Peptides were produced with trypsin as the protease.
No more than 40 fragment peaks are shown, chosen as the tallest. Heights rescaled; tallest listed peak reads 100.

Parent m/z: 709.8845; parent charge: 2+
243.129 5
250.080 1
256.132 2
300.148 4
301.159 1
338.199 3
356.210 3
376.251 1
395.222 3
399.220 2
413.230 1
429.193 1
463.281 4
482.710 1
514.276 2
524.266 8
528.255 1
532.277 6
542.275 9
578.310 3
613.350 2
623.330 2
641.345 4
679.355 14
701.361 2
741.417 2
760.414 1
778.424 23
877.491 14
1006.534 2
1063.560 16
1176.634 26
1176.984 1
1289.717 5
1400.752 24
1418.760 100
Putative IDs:
- ELLGEVVTDSTKK, 99%
Mods: none
Formula: C61H107N15O23
Mass error: -8.4 ppm
Explained intensity: 86%
Backbone bonds with an ion: 10 of 12
Neutral mass: 1417.754 Da
Termini: one end was not made by the enzyme
Residues whose order the peaks leave open: T11-K13
Labelled peaks: 243.129 b2 | 338.199 b3-H2O | 356.210 b3 | 376.251 y3 | 395.222 b4-H2O | 399.220 LGEV internal | 413.230 b4 | 463.281 y4 | 524.266 b5-H2O | 532.277 y10++ | 542.275 b5 | 578.310 y5 | 613.350 a6 | 623.330 b6-H2O | 641.345 b6 | 679.355 y6 | 701.361 prec-NH3++ | 760.414 y7-H2O | 778.424 y7 | 877.491 y8 | 1006.534 y9 | 1063.560 y10 | 1176.634 y11 | 1289.717 y12 | 1418.760 prec